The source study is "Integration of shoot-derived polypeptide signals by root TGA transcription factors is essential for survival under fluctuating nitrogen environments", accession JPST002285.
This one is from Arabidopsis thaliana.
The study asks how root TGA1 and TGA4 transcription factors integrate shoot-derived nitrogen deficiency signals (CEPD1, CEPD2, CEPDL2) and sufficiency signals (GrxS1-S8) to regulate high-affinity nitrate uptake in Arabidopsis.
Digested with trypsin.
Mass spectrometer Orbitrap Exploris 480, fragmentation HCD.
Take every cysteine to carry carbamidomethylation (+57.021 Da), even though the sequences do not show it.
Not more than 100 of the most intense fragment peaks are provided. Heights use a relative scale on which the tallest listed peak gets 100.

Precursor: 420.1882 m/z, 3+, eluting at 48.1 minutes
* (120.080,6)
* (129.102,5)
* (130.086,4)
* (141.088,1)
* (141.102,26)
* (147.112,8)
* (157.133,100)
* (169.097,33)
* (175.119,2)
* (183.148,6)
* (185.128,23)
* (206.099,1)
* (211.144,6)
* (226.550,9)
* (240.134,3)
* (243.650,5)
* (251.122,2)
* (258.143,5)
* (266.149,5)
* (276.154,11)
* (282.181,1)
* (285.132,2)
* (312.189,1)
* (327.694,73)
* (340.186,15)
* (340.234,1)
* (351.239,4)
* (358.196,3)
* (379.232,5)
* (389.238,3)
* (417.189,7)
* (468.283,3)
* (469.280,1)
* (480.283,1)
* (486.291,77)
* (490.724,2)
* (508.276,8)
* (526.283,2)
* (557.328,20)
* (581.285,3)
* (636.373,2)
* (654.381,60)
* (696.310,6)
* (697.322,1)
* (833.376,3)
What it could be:
1. MFFHDCFVR, high
Modified residues: only the fixed ones
Theoretical neutral mass: 1257.5423 Da
Precursor error: +0.4 ppm
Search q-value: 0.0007
Observed mass: 1257.543 Da
Order not shown by the fragments: M1-F2, C6-V8
Fragment ions:
175.119 y_1
581.285 y_4
696.310 y_5
833.376 y_6
417.189 y_6++
490.724 y_7++
251.122 a_2
120.080 immonium F